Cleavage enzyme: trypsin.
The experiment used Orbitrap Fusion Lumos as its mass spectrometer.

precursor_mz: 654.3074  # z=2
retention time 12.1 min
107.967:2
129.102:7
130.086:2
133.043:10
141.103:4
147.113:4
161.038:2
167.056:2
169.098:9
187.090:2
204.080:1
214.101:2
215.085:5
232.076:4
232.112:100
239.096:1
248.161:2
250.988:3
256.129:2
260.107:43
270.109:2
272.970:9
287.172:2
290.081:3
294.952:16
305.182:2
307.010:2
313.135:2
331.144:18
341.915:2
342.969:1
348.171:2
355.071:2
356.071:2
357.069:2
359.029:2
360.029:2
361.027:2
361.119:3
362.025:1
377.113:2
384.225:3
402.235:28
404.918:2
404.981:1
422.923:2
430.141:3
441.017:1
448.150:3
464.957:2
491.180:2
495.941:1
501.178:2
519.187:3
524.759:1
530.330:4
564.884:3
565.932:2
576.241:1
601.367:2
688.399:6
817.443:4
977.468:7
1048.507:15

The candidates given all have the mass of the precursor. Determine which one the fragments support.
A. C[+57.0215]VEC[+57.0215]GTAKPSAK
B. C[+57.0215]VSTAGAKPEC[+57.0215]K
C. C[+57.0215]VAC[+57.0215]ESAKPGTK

Answer: C

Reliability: near certain
Assignments: 232.112 -> a2 | 260.107 -> b2 | 402.235 -> y4 | 331.144 -> b3 | 1048.507 -> y10 | 133.043 -> a1 | 129.102 -> y1-H2O | 977.468 -> y9 | 688.399 -> y7 | 817.443 -> y8 | 530.330 -> y5 | 147.113 -> y1 | 232.076 -> AC[+57.0215] internal | 290.081 -> C[+57.0215]E internal | 384.225 -> y4-H2O | 448.150 -> AC[+57.0215]ES internal | 361.119 -> AC[+57.0215]E internal | 305.182 -> y3 | 248.161 -> y2 | 601.367 -> y6 | 256.129 -> PGT internal | 491.180 -> b4 | 377.113 -> C[+57.0215]ES internal | 287.172 -> y3-H2O | 313.135 -> b3-H2O | 130.086 -> y1-NH3 | 204.080 -> AC[+57.0215]-CO internal | 524.759 -> y10++